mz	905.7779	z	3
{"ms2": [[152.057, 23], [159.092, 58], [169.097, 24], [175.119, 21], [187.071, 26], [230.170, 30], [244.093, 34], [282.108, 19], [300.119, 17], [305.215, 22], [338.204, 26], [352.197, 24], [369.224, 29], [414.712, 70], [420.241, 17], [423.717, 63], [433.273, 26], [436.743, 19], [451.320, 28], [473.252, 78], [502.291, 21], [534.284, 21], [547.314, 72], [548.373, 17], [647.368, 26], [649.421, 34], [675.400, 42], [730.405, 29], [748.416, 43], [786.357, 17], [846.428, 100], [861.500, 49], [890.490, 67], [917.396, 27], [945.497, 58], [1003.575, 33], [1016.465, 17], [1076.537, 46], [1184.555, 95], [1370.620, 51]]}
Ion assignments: 175.119 y1, 282.108 int PSD-H2O, 300.119 int PSD, 305.215 cleaved tag, 352.197 y3-NH3, 369.224 y3, 433.273 b1, 547.314 b2, 786.357 y6, 846.428 b5, 917.396 y7, 945.497 b6, 1016.465 y8, 1076.537 b7, 1184.555 y10, 1370.620 y12
Call: (tmtpro)-QNPSDVMVAVGEPAVMEC(cam)QPPR
Confidence in the match: 0.99
Mods: a TMTpro tag on the N-terminus and carbamidomethylation on C18
Elemental formula: C108[13C]7H188N30[15N]2O37S3
Calculated mass: 2714.3151 Da
Error: -1.2 ppm
Species: Homo sapiens

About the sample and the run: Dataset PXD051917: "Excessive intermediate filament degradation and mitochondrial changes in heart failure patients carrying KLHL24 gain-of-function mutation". The sample under study is from Homo sapiens. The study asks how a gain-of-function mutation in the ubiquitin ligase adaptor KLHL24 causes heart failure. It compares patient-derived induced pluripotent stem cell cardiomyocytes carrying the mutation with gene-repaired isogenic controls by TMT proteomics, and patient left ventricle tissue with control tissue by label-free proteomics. Digestion: trypsin. Setup: Orbitrap Exploris 480, HCD.